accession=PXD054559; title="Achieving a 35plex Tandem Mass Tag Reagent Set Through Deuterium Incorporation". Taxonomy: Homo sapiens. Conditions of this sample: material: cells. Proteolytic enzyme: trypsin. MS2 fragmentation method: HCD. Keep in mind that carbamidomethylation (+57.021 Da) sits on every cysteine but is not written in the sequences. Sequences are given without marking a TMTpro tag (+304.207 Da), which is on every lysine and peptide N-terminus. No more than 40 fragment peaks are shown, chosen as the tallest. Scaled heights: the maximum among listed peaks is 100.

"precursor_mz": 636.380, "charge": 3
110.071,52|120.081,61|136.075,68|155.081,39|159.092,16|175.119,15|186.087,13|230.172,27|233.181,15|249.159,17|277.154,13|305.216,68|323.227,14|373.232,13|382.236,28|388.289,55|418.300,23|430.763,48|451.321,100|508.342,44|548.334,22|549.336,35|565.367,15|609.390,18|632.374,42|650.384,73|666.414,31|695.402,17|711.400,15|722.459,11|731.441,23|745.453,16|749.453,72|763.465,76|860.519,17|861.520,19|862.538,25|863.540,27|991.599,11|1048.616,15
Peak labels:
451.321,y1 +K
508.342,y2 +G
609.390,y3 +T
666.414,y4 +G
763.465,y5 +P
382.236,y5++
860.519,y6 +P
430.763,y6++
549.336,b2 +PF
650.384,b3 +T
749.453,b4 +V
862.538,b5 +I
745.453,y5-H2O
373.232,y5-H2O++
632.374,b3-H2O
731.441,b4-H2O
155.081,int(GP)
186.087,int(QG)
120.081,imm. F
305.216,tag ion
863.540,b5 M+1
Sequence: PFTVIQGPPGTGK
Conf.: almost certain
Calculated monoisotopic mass: 1906.1173 Da | Explained intensity: 66% | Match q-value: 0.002 | Source protein: 3'-5' exoribonuclease HELZ2 (HELZ2, Q9BYK8) | Residues: 2415-2427 | Protein's organism: Homo sapiens | Residues whose order the peaks leave open: P1-F2, Q6-G7